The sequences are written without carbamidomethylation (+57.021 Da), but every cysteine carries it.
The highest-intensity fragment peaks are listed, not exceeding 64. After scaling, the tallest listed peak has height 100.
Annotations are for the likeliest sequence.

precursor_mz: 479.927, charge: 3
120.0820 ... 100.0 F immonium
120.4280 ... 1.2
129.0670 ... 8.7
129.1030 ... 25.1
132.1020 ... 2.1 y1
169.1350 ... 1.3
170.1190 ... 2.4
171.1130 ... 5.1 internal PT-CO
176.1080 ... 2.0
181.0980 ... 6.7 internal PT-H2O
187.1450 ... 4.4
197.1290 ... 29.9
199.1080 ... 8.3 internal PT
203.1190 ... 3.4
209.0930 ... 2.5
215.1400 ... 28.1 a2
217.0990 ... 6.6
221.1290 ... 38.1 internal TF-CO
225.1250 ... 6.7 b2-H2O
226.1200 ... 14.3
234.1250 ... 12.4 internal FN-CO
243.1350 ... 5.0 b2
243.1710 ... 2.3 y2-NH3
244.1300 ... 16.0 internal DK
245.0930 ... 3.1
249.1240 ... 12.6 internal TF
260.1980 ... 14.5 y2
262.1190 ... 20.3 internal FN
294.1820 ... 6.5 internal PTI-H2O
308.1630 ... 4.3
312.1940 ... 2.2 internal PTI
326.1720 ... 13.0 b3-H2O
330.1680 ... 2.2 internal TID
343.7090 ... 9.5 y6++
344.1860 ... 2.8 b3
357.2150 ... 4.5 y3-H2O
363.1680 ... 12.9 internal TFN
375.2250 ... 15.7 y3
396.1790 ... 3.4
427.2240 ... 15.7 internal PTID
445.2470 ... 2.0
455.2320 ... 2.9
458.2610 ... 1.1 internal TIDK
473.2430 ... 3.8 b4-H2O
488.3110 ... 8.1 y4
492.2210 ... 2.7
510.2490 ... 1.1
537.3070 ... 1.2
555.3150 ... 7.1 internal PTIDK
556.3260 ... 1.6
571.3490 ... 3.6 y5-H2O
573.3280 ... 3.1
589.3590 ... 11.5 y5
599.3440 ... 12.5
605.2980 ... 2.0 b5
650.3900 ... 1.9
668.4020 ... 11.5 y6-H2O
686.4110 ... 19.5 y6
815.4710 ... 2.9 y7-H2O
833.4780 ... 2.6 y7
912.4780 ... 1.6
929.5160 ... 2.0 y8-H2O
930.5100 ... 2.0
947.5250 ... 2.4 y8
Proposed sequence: EITFNFPTIDKL
Chance of being right: 0.99
Monoisotopic mass: 1436.7551 Da
Matched intensity: 75%
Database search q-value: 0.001
Organism: Arabidopsis thaliana
Neutral mass: 1436.759 Da
Residues the ladder does not order: E1-I2

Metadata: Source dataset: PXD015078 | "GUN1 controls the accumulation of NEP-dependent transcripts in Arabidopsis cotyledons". Derived from Arabidopsis thaliana. Protein cleavage by trypsin. Acquisition was done on Q Exactive.